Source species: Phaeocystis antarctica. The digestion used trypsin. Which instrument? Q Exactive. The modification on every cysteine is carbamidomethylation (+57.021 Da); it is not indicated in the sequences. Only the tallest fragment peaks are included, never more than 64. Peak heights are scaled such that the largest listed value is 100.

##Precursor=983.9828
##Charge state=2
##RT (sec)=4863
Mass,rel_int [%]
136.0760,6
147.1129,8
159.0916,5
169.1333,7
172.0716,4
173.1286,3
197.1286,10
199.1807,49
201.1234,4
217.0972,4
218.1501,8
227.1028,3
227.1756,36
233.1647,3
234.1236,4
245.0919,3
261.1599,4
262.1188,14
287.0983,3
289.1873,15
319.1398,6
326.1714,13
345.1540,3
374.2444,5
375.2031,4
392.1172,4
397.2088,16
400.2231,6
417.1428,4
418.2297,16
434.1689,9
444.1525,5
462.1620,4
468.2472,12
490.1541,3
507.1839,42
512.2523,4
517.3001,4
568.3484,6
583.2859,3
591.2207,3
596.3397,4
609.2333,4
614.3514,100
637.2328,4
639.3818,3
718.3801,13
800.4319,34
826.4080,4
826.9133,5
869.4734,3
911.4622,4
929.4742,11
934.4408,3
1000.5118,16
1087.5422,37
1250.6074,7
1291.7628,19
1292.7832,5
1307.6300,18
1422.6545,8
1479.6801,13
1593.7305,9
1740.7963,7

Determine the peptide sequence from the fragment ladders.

The precursor has m/z 983.9828 and charge 2+, which gives a neutral mass of 1965.951 Da.

y fragments, read from the C-terminus, starting with one water and one proton (19.018):
y1 147.1129: +128.0951 = K
y2 218.1501: +71.0372 = A
y3 289.1873: +71.0372 = A
y4 418.2297: +129.0424 = E
y5 517.3001: +99.0704 = V
y6 614.3514: +97.0513 = P
y7 800.4319: +186.0805 = W
y8 929.4742: +129.0423 = E
y9 1000.5118: +71.0376 = A
y10 1087.5422: +87.0304 = S
y11 1250.6074: +163.0652 = Y
y12 1307.6300: +57.0226 = G
y13 1422.6545: +115.0245 = D
y14 1479.6801: +57.0256 = G
y15 1593.7305: +114.0504 = N
y16 1740.7963: +147.0658 = F
Last y -> MH+ (whole peptide): 226.16 = a mass that would fit L/I + L/I

For the b series, read from the N-terminus and start from a proton (1.007):
b2 227.1756: +226.1683 = a mass that would fit L/I + L/I
b3 374.2444: +147.0688 = F

So far the sequence reads [226.1683]FNGDGYSAEWPVEAAK, with masses in place of the unread parts.

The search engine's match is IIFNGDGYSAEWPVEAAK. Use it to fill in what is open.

226.1683 Da is II, whose residues add up to 226.168.
The whole peptide comes to 1965.947 Da, against 1965.951 measured.

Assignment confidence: 0.99
Fragment assignments:
| m/z | ion |
|---|---|
| 147.11 | y1 |
| 218.15 | y2 |
| 289.19 | y3 |
| 418.23 | y4 |
| 517.30 | y5 |
| 614.35 | y6 |
| 800.43 | y7 |
| 929.47 | y8 |
| 1000.51 | y9 |
| 1087.54 | y10 |
| 1250.61 | y11 |
| 1307.63 | y12 |
| 1422.65 | y13 |
| 1479.68 | y14 |
| 1593.73 | y15 |
| 1740.80 | y16 |
| 227.18 | b2 |
| 374.24 | b3 |
| 201.12 | y2-NH3 |
| 400.22 | y4-H2O |
| 596.34 | y6-H2O |
| 911.46 | y8-H2O |
| 199.18 | a2 |
| 169.13 | PV-CO internal |
| 172.07 | NG internal |
| 197.13 | PV internal |
| 233.16 | IF-CO internal |
| 234.12 | FN-CO internal |
| 261.16 | IF internal |
| 262.12 | FN internal |
| 287.10 | NGD internal |
| 319.14 | FNG internal |
| 326.17 | PVE internal |
| 375.20 | IFN internal |
| 397.21 | PVEA internal |
| 434.17 | FNGD internal |
| 468.25 | PVEAA internal |
| 512.25 | EWPV internal |
| 136.08 | imm Y |
| 159.09 | imm W |